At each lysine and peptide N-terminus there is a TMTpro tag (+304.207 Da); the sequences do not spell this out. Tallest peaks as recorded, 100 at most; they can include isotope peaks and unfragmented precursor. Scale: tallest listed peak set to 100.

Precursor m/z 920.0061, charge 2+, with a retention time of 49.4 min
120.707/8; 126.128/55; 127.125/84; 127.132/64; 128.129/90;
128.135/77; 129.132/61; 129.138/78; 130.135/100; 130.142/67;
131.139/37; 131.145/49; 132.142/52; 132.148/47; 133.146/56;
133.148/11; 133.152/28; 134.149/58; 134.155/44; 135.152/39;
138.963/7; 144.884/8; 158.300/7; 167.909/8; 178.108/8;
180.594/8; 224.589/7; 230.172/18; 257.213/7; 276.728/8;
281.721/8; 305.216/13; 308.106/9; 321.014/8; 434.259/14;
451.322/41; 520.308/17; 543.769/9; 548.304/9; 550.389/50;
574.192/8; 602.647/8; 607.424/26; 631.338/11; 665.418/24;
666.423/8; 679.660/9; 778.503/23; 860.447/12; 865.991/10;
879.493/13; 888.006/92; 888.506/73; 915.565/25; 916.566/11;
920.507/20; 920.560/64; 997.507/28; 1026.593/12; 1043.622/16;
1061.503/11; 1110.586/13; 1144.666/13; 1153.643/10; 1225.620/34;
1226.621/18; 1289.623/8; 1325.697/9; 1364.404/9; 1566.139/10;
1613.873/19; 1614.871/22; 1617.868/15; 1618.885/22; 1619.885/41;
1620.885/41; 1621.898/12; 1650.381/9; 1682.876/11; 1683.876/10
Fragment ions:
* 451.322 = y1 +K
* 550.389 = y2 +V
* 665.418 = y3 +D
* 778.503 = y4 +L
* 915.565 = y5 +H
* 1043.622 = y6 +Q
* 1144.666 = y7 +T
* 434.259 = b1 +E
* 548.304 = b2 +N
* 1061.503 = b6
* 1289.623 = b8 +LD
* 1026.593 = y6-NH3
* 631.338 = b3-CH4SO
* 860.447 = b5-CH4SO
* 997.507 = b6-CH4SO
* 1110.586 = b7-CH4SO
* 1225.620 = b8-CH4SO
* 520.308 = a2
* 888.006 = p-CH4SO²⁺
* 305.216 = intact tag
* 126.128 = reporter ion
* 127.125 = reporter ion
* 127.132 = reporter ion
* 128.129 = reporter ion
* 128.135 = reporter ion
* 129.132 = reporter ion
* 129.138 = reporter ion
* 130.135 = reporter ion
* 130.142 = reporter ion
* 131.139 = reporter ion
* 131.145 = reporter ion
* 132.142 = reporter ion
* 132.148 = reporter ion
* 133.146 = reporter ion
* 133.148 = reporter ion
* 133.152 = reporter ion
* 134.149 = reporter ion
* 134.155 = reporter ion
* 135.152 = reporter ion
* 666.423 = y3 isotope
* 888.506 = p-CH4SO²⁺ isotope
* 916.566 = y5 isotope
* 1226.621 = b8-CH4SO isotope
Best hit: ENM[+15.9949]TQHLDVK
Assignment confidence: 0.99
Modified residues: oxidation on M3
Formula: C66[13C]14H133N17[15N]4O25S
Precursor mass error: +6.7 ppm
Share of listed intensity explained: 76%
Cleavages seen: 9 of 9
Protein match: Calcium-transporting ATPase (Atp2b4, E9Q828)
Observed mass: 1837.998 Da

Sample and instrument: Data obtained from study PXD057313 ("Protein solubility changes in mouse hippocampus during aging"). Origin (species): Mus musculus. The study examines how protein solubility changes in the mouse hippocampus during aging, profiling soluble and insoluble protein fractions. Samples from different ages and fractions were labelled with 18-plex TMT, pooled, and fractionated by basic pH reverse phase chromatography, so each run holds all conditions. Sample details: run type: fraction series; material: hippocampus; fraction: 40. The peptides result from digestion with trypsin. Precursors were fragmented using HCD; instrument: Orbitrap Exploris 480.